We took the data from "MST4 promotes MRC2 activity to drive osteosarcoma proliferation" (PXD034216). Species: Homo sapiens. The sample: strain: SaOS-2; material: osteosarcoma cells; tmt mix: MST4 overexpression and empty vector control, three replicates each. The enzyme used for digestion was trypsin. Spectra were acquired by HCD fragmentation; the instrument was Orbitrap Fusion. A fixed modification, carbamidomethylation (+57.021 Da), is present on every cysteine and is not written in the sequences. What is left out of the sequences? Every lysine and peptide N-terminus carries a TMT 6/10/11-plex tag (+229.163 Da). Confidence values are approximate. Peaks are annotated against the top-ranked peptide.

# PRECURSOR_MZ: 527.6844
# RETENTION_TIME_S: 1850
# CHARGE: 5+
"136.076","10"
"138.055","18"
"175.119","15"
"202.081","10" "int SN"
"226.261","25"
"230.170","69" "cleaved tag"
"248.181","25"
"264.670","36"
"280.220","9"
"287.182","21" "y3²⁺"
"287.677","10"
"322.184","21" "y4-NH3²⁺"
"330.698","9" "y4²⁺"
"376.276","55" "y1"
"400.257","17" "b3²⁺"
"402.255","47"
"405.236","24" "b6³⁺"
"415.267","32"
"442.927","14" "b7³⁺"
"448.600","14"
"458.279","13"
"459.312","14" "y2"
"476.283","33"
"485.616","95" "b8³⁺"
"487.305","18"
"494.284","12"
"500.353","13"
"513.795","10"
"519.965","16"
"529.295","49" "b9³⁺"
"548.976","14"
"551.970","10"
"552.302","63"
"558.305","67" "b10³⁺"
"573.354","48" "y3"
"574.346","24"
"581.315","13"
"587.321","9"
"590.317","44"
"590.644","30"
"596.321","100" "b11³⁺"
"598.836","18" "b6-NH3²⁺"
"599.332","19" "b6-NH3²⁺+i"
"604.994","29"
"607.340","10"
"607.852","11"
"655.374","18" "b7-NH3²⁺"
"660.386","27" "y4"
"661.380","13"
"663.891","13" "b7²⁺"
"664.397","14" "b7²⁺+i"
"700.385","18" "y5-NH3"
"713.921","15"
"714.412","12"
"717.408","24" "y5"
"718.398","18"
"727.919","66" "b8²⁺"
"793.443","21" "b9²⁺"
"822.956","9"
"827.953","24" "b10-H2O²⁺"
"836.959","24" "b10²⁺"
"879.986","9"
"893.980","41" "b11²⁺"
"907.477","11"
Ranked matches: {"KPDREEIQMSNMGSNT(-h2o)K": 0.90}
Molecular formula: C102[13C]12H191N28[15N]3O35S2
Theoretical neutral mass: 2633.3874 Da
Precursor mass error: -0.7 ppm
Backbone bonds with an ion: 12 of 16
Measured neutral mass: 2633.386 Da
Residues the ladder does not order: K1-D3, R4-E6